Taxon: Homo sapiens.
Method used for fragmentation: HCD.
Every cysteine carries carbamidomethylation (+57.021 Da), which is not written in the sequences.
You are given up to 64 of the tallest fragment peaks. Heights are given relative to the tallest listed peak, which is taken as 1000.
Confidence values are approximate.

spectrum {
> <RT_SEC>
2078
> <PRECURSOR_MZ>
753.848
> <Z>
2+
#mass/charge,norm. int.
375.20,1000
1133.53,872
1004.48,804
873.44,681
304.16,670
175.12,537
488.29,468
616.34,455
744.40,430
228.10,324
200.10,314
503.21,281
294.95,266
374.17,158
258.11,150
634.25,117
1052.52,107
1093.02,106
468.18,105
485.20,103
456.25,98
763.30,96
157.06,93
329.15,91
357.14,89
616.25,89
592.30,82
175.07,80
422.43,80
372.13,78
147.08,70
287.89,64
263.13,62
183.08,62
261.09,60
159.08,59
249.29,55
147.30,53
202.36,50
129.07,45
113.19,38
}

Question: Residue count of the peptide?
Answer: Peptide length = 13 residues.

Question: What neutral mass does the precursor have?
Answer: The m/z less the proton mass (1.00728), all multiplied by 2, is 1505.681 Da.

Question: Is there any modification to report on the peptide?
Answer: No, there is none to report.

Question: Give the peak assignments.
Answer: 175.12 is y1, 304.16 is y2, 375.20 is y3, 488.29 is y4, 616.34 is y5, 744.40 is y6, 873.44 is y7, 1004.48 is y8, 1133.53 is y9, 175.07 is b2, 374.17 is b4, 503.21 is b5, 634.25 is b6, 763.30 is b7, 157.06 is b2-H2O, 228.10 is b3-H2O, 357.14 is b4-NH3, 485.20 is b5-H2O, 147.08 is a2, 159.08 is internal SA, 200.10 is internal AQ, 258.11 is internal QE, 261.09 is internal EM, 329.15 is internal AQE

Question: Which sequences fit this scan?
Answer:
* SSAQEMEQQLAER	99%

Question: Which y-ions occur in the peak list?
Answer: y1, y2, y3, y4, y5, y6, y7, y8 and y9.

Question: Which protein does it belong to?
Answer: COP9 signalosome complex subunit 7b (COPS7B, Q9H9Q2), residues 226 to 238.